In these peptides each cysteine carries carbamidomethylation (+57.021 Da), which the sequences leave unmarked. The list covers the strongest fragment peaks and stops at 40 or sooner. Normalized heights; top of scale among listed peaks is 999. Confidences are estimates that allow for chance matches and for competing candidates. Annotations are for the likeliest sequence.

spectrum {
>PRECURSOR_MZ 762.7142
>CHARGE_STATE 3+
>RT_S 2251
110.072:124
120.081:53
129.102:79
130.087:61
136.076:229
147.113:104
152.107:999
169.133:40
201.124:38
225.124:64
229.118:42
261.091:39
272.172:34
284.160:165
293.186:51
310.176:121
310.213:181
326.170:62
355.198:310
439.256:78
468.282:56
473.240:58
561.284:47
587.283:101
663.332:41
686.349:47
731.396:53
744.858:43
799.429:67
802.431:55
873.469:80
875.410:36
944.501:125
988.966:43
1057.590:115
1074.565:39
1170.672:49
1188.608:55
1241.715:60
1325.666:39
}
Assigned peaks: 147.113 [y1 +K]; 310.176 [y2 +Y]; 473.240 [y3 +Y]; 587.283 [y4 +N]; 686.349 [y5 +V]; 799.429 [y6 +L]; 1074.565 [y8 +FQ]; 1188.608 [y9 +N]; 1325.666 [y10 +H]; 663.332 [y10^2]; 744.858 [y11^2 +Y]; 310.213 [b2 +LK(cr)]; 439.256 [b3 +E]; 129.102 [y1-H2O]; 130.087 [y1-NH3]; 293.186 [b2-NH3]; 110.072 [imm H]; 120.081 [imm F]; 136.076 [imm Y]
Rank 1: LK(cr)EVMEYHNFQLVNYYK
P(correct): 99%
Formula: C108H156N24O29S; Calculated monoisotopic mass: 2285.1191 Da; Precursor mass error: +0.7 ppm; Cleavages seen: 12 of 16; Protein: Adenylosuccinate synthetase (purA, P0A7D6); Protein's organism: Escherichia coli; Observed mass: 2285.121 Da; Order taken from the database: L1-K2, V4-E6, F10-Q11

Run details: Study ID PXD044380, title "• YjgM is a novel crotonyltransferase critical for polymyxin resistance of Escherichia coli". Sample source (organism): Escherichia coli. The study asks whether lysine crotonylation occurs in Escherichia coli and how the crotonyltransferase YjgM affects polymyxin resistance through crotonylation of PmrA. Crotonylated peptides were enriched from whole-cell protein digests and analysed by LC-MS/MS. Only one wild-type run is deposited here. Conditions of this sample: material: whole-cell protein; genotype: wild type; extract: crotonyl-lysine peptide enrichment. The protease used was trypsin. Instrument used: Q Exactive. Fragmentation used: HCD.